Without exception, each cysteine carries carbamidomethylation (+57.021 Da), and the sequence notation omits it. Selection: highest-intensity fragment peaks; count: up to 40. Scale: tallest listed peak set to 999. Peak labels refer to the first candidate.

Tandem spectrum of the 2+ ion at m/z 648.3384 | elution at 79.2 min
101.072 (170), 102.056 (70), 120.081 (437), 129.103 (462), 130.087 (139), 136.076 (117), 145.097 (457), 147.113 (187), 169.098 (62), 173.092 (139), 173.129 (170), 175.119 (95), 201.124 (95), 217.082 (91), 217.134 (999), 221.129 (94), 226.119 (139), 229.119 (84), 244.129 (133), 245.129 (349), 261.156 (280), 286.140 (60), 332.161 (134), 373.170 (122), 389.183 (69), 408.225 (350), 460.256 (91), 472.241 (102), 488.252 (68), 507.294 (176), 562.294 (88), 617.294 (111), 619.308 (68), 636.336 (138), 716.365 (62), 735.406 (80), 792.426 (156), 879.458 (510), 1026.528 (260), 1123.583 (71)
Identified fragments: 147.113 y1+ +K; 261.156 y2+ +N; 408.225 y3+ +F; 507.294 y4+ +V; 636.336 y5+ +E; 735.406 y6+ +V; 792.426 y7+ +G; 879.458 y8+ +S; 1026.528 y9+ +F; 1123.583 y10+ +P; 562.294 y10++; 173.092 b2+ +TA; 129.103 y1-H2O+; 130.087 y1-NH3+; 244.129 y2-NH3+; 619.308 y5-NH3+; 145.097 a2+; 169.098 internal AP; 201.124 internal VE-CO; 217.134 internal PF-CO; 229.119 internal VE; 245.129 internal PF; 286.140 internal GVE; 332.161 internal PFS; 373.170 internal SGVE; 389.183 internal PFSG; 488.252 internal PFSGV; 617.294 internal PFSGVE; 102.056 imm. E; 120.081 imm. F
Possible sequences:
* TAPFSGVEVFNK, probability 99%
Precursor error: +5.0 ppm; Explained intensity: 85%; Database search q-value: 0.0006; Neutral mass: 1294.662 Da

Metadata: The digesting enzyme was trypsin. Mass spectrometer Q Exactive, fragmentation HCD.